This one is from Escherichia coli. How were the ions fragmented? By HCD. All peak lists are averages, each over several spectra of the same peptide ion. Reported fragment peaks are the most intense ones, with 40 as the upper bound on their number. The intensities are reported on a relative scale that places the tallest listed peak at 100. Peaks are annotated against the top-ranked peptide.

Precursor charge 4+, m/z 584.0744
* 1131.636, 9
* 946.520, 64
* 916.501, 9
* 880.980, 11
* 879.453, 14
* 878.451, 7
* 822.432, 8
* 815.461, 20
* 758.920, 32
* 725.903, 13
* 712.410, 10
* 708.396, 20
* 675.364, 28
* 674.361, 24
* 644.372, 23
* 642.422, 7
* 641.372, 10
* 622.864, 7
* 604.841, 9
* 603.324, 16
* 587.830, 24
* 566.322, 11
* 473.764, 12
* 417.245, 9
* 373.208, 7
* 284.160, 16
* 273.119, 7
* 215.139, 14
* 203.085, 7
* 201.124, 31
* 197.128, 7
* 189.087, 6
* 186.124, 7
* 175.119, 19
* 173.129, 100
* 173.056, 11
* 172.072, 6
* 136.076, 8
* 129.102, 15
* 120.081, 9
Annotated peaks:
internal GN	172.072
a2	173.129
y1	175.119
y3^2	186.124
internal TS	189.087
internal PV	197.128
b2	201.124
internal AM	203.085
internal LT	215.139
internal TGN	273.119
b3-H2O	284.160
internal TSLA	373.208
y9^2	473.764
y11^2	566.322
y12^2	622.864
y6	641.372
y14^2	708.396
y7	712.410
y15^2	758.920
y16^2	815.461
y17^2	880.980
y18^2	916.501
y9	946.520
y11	1131.636
Candidate: SLTSLAMLTGNLGKPHAGVNPVR (99%)
Calculated mass: 2332.2685 Da
Intensity explained: 66%
Cleavages seen: 13 of 22
Order not shown by the fragments: S1-L2, T3-L5, G10-N11, G13-K14, P15-H16, G18-N20, P21-V22